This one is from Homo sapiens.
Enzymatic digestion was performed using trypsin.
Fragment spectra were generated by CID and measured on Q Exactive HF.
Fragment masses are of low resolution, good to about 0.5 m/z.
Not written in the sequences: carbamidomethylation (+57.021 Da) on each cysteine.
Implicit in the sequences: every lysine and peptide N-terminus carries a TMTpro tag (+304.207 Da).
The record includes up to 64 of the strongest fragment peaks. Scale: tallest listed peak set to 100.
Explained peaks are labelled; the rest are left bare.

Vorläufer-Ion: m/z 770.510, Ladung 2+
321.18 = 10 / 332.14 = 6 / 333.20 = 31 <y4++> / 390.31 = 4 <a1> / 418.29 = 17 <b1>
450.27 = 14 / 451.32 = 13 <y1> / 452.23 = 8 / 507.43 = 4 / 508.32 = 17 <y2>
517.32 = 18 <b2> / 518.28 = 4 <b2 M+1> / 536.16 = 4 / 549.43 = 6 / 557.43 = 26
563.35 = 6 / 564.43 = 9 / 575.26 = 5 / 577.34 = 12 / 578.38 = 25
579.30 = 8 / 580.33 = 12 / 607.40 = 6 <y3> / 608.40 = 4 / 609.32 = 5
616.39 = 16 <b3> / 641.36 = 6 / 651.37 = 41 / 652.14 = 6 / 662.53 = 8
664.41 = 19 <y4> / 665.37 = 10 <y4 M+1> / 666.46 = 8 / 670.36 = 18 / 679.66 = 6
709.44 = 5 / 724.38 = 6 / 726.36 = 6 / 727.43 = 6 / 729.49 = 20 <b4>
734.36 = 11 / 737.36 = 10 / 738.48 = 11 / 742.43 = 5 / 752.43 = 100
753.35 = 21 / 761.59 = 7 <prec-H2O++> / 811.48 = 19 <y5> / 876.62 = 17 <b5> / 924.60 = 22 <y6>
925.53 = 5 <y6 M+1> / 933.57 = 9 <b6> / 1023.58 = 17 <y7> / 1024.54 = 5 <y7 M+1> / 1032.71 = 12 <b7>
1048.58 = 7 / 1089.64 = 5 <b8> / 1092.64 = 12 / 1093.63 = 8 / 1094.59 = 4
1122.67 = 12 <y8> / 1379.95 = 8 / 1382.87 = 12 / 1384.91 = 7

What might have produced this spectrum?
LVVLFGVGK
Est. probability: 99%